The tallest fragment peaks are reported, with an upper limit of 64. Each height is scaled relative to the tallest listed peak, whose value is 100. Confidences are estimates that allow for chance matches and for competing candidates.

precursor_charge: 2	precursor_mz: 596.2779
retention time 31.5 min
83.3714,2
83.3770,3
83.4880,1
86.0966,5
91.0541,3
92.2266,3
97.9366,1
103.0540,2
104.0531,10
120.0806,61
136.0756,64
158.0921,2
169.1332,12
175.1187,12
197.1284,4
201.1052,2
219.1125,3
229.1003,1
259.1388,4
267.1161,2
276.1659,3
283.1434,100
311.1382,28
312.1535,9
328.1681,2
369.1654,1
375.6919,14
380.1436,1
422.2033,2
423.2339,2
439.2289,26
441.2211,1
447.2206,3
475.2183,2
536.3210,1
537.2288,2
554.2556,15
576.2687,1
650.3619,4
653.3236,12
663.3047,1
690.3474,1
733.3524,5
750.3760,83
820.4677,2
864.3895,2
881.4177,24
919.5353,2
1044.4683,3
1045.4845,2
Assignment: FYMPVDYTR
Reliability: 0.99
Modifications: none
Theoretical neutral mass: 1190.5430 Da
Matched intensity: 91%
Bond coverage: 7 of 8
Precursor neutral mass: 1190.541 Da
Residues whose order the peaks leave open: F1-Y2
Ions assigned: 175.1187 -> y1, 276.1659 -> y2, 439.2289 -> y3, 554.2556 -> y4, 653.3236 -> y5, 750.3760 -> y6, 375.6919 -> y6++, 881.4177 -> y7, 311.1382 -> b2, 158.0921 -> y1-NH3, 259.1388 -> y2-NH3, 422.2033 -> y3-NH3, 537.2288 -> y4-NH3, 733.3524 -> y6-NH3, 864.3895 -> y7-NH3, 283.1434 -> a2, 169.1332 -> int. PV-CO, 197.1284 -> int. PV, 201.1052 -> int. MP-CO, 229.1003 -> int. MP, 312.1535 -> int. PVD, 328.1681 -> int. MPV, 380.1436 -> int. DYT, 475.2183 -> int. PVDY, 576.2687 -> int. PVDYT, 104.0531 -> imm. M, 120.0806 -> imm. F, 136.0756 -> imm. Y

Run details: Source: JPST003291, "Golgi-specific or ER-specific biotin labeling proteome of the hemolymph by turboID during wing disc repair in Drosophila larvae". Source species: Drosophila melanogaster. Experimental condition: material: larval hemolymph; genotype: fat body Mgat2-V5-TurboID (Golgi-targeted); treatment: wing disc ablation. Proteins were subjected to digestion with trypsin. Tandem mass spectra were obtained on Q Exactive by means of HCD fragmentation.